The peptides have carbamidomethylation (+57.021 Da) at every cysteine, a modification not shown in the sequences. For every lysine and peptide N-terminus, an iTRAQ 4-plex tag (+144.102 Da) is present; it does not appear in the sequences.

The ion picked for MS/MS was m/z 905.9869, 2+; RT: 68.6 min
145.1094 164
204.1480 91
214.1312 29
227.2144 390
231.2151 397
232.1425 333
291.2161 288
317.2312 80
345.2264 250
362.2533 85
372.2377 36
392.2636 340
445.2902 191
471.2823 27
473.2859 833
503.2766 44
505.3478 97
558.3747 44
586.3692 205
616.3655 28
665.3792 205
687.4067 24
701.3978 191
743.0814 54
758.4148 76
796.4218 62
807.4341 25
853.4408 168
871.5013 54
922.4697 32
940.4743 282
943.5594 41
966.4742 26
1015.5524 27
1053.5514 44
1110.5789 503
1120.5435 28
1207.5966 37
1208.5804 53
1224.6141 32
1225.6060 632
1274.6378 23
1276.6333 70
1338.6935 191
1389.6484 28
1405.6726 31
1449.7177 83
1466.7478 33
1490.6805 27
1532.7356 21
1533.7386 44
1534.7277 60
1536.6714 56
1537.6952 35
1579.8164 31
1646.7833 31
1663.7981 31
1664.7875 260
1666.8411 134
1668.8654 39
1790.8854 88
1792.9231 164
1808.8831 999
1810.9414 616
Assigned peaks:
- y1, 291.2161
- y2, 392.2636
- y3, 505.3478
- y4, 665.3792
- y5, 796.4218
- y6, 853.4408
- y7, 940.4743
- y8, 1053.5514
- y9, 1110.5789
- y10, 1225.6060
- y11, 1338.6935
- y12, 1466.7478
- b1, 232.1425
- b2, 345.2264
- b3, 473.2859
- b4, 586.3692
- b5, 701.3978
- b6, 758.4148
- b7, 871.5013
- b9, 1015.5524
- y7-H2O, 922.4697
- y10-H2O, 1207.5966
- y10-NH3, 1208.5804
- y12-NH3, 1449.7177
- a1, 204.1480
- a2, 317.2312
- a3, 445.2902
- a4, 558.3747
- intact tag, 145.1094
Potential peptides:
1. SIQIN(deam)GISGMCITK | 99%
Error: +1.1 ppm; Explained intensity: 58%; Cleavages seen: 13 of 13; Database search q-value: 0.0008; Taxon: Neisseria gonorrhoeae; Measured neutral mass: 1809.959 Da; Residues whose order the peaks leave open: none

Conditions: Source organism: Neisseria gonorrhoeae. Recorded for this sample: material: cells; medium: GC agar; time: 20 h growth; extract: whole-cell lysate, tryptic peptides; itraq channels: reference strain ATCC 49226 (114) and three cephalosporin-resistant clinical isolates (115, 116, 117). Enzyme used for proteolysis: trypsin. The instrument was Q Exactive.